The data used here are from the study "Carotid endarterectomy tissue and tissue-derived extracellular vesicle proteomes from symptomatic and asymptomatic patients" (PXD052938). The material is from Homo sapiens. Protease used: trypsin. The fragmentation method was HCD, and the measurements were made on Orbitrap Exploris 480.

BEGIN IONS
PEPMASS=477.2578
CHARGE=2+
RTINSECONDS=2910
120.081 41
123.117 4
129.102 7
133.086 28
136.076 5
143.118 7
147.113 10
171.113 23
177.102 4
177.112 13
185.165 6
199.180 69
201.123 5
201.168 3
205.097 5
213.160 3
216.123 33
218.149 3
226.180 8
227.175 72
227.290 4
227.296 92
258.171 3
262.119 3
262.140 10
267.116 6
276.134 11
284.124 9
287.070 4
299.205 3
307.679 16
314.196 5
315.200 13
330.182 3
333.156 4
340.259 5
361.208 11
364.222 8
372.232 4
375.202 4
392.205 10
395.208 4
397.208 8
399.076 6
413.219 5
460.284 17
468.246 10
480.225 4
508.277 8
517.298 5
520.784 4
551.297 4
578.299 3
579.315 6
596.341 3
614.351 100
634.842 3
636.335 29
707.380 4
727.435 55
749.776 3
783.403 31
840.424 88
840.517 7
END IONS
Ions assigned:
mz,ion
840.424,y8
120.081,imm F
783.403,y7
636.335,y6
171.113,b2
361.208,y3
276.134,int. FGA
262.140,y2
147.113,y1
392.205,y7(2+)
508.277,y4
143.118,a2
129.102,y1-H2O
579.315,y5
333.156,int. GFGA
375.202,b4
262.119,int. GFG
Top candidate: IGFGAFVDK
Confidence: high
Not ruled out: none
Monoisotopic mass: 952.5018 Da | Matched intensity: 31% | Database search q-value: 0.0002 | Protein match: Integrin beta-3 (ITGB3, P05106) | Residues: 177-185 | Organism: Homo sapiens | Observed mass: 952.501 Da | Order not shown by the fragments: none